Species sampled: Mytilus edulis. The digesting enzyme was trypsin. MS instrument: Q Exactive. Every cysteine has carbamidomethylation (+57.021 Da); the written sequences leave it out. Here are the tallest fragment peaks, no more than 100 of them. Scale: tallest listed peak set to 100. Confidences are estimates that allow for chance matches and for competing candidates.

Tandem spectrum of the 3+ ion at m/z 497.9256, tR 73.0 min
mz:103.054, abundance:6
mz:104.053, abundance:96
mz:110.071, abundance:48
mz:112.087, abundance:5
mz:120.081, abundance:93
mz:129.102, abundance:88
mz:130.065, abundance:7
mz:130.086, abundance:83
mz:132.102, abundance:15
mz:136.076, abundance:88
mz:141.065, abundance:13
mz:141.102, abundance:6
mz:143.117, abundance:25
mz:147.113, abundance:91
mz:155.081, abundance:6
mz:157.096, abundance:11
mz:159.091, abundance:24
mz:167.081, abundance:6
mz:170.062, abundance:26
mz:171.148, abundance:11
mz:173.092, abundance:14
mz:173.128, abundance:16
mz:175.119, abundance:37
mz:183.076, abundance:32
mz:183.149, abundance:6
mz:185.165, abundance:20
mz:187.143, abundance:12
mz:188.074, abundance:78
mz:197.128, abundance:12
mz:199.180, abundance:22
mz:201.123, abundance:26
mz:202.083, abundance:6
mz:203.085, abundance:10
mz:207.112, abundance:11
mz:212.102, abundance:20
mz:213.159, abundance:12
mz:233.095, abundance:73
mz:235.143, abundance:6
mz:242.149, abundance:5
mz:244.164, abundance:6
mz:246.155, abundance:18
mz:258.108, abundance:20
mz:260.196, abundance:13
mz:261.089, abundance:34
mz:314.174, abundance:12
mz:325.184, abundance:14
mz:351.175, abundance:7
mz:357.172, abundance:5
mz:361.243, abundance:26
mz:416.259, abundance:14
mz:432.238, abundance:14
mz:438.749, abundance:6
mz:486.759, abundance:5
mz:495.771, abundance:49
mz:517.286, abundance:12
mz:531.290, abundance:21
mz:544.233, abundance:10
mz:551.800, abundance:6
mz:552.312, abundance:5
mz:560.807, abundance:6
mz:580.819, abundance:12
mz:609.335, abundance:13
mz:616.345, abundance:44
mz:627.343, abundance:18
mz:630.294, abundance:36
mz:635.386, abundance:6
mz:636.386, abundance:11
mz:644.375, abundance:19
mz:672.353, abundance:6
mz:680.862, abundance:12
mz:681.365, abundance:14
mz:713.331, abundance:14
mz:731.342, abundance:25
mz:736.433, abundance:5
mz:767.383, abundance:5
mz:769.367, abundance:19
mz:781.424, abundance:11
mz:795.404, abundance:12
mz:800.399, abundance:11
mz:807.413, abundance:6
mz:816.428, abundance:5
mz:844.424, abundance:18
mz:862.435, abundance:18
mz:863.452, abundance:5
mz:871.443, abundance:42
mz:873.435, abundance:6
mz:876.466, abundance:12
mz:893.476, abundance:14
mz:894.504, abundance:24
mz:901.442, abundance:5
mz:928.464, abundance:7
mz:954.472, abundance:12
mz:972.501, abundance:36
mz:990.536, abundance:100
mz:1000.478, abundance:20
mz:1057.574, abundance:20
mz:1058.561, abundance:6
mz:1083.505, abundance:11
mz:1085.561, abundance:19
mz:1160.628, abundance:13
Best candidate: MEAGLPNRFDTLK
Conf.: almost certain
PTMs: none
Molecular formula: C65H106N18O20S
Calculated monoisotopic mass: 1490.7551 Da
Intensity explained: 46%
Backbone bonds with an ion: 10 of 12
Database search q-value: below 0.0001
Observed mass: 1490.755 Da
Annotation:
104.053 → Imm-M
112.087 → Imm-R-NH3
120.081 → Imm-F
129.102 → y1-H2O
130.086 → y1-NH3
147.113 → y1
233.095 → a2
242.149 → internal AGL
258.108 → internal EAG
260.196 → y2
261.089 → b2
325.184 → internal LPN
361.243 → y3
486.759 → y8-H2O²⁺
495.771 → y8²⁺
552.312 → y9²⁺
580.819 → y10²⁺
616.345 → y11²⁺
630.294 → internal PNRFD
672.353 → y12-NH3²⁺
680.862 → y12²⁺
681.365 → y12²⁺ iso1
713.331 → b7
731.342 → internal PNRFDT
876.466 → y7-NH3
893.476 → y7
990.536 → y8
1160.628 → y10